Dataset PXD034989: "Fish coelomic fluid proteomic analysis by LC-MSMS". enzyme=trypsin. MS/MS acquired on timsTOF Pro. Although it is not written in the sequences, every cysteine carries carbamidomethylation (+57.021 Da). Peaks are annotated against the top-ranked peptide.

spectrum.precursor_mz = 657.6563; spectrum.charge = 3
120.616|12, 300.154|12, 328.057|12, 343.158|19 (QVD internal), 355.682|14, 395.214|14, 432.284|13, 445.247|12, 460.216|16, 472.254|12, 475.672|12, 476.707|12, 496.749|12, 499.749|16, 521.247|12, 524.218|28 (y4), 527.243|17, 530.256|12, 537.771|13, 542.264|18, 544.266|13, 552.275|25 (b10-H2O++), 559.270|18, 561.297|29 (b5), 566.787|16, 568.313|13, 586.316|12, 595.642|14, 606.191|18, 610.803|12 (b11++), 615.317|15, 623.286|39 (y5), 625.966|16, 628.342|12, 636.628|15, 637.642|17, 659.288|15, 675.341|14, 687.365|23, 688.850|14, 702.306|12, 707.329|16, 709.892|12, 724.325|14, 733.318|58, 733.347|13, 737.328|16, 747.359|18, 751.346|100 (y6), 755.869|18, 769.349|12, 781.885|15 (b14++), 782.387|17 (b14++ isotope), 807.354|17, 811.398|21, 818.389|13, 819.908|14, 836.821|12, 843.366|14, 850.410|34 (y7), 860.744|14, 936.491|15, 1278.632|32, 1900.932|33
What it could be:
* ADFKVDKDTTVQVDMMK [0.90]
Elemental formula: C84H139N21O29S2; Explained intensity: 27%; Bond coverage: 6 of 16; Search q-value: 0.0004; Precursor neutral mass: 1969.947 Da